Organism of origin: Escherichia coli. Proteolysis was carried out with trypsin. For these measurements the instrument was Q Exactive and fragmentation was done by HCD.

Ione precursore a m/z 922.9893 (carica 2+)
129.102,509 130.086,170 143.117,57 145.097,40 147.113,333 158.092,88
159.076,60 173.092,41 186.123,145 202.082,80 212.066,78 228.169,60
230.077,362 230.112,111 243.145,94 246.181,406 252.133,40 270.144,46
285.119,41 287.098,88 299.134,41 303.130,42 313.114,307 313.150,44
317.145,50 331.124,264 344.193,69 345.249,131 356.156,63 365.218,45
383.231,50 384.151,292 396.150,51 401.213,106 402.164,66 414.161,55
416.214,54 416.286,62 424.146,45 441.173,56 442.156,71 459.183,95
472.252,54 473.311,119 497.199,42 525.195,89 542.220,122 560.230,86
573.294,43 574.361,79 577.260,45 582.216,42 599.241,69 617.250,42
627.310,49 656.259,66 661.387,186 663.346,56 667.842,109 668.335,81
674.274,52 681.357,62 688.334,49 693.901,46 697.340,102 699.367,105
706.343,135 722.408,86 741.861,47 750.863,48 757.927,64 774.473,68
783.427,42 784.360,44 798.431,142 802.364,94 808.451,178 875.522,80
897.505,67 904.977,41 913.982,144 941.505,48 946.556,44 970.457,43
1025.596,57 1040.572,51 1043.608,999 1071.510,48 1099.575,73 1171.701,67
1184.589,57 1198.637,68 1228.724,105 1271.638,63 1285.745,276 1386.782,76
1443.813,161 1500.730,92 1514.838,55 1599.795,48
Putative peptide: [Carbamidomethyl]-GDTAGTGGKPATLSTGAVVK (very low); or GD[Carbamidomethyl]TAGTGGKPATLSTGAVVK (very low)
These differ only in where the modification sits.
Neutral mass: 1843.964 Da
Identified fragments (top candidate): 129.102 = y1-H2O; 130.086 = y1-NH3; 145.097 = TA-CO internal; 147.113 = y1; 159.076 = GT internal; 173.092 = TA internal; 186.123 = GK internal; 202.082 = a2; 212.066 = b2-H2O; 228.169 = y2-H2O; 230.077 = b2; 230.112 = TAG internal; 243.145 = GGK internal; 246.181 = y2; 252.133 = PAT-H2O internal; 270.144 = PAT internal; 303.130 = a3; 313.114 = b3-H2O; 317.145 = STGA internal; 331.124 = b3; 344.193 = TGGK internal; 345.249 = y3; 383.231 = PATL internal; 384.151 = b4-H2O; 402.164 = b4; 416.286 = y4; 441.173 = b5-H2O; 459.183 = b5; 473.311 = y5; 542.220 = b6-H2O; 560.230 = b6; 574.361 = y6; 599.241 = b7-H2O; 617.250 = b7; 627.310 = b14-H2O(2+); 656.259 = b8-H2O; 661.387 = y7; 674.274 = b8; 693.901 = y15(2+); 706.343 = b16-H2O(2+); 722.408 = y16(2+); 741.861 = b17-H2O(2+); 750.863 = b17(2+); 757.927 = y17(2+); 774.473 = y8; 784.360 = b9-H2O; 802.364 = b9; 808.451 = y18(2+); 875.522 = y9; 913.982 = parent-H2O(2+); 946.556 = y10; 970.457 = b11; 1025.596 = y11-H2O; 1043.608 = y11; 1071.510 = b12; 1171.701 = y12; 1184.589 = b13; 1228.724 = y13; 1285.745 = y14; 1386.782 = y15; 1443.813 = y16; 1500.730 = b17; 1514.838 = y17; 1599.795 = b18